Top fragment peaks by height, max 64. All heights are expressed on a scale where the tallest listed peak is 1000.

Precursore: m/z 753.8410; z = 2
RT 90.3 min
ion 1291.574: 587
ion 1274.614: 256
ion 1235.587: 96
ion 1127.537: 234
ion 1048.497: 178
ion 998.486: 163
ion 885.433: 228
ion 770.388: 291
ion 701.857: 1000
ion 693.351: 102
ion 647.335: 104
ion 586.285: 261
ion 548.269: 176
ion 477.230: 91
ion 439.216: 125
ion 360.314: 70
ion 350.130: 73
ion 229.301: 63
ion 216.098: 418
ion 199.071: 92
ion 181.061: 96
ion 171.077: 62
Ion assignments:
439.216: y3 +YEK
586.285: y4 +F
885.433: y7 +GEI
1048.497: y8 +Y
1291.574: y11 +GGE
216.098: b2 +SQ
199.071: b2-NH3
Shortlist:
#1 SQGGEYGEIFYEK: good
Elemental formula: C68H95N15O24
Error: +0.0 ppm
Species: Aquifex aeolicus
Observed mass: 1505.667 Da
Specificity: one end was not made by the enzyme
Order taken from the database: S1-Q2, G3-E5, G7-I9, Y11-K13

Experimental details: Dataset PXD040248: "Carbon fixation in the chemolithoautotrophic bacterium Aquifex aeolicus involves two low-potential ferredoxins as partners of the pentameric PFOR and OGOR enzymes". The analysed material came from Aquifex aeolicus. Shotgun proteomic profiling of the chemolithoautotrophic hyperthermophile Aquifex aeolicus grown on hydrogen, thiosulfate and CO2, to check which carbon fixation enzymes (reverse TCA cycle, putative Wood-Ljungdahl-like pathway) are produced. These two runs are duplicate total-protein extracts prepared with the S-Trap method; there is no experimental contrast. Recorded for this sample: strain: VF5; material: cells; medium: SME mineral medium with H2/CO2 and thiosulfate; time: late exponential phase; extract: soluble fraction. Digestion protease: trypsin. Instrument and fragmentation method: Q Exactive, HCD.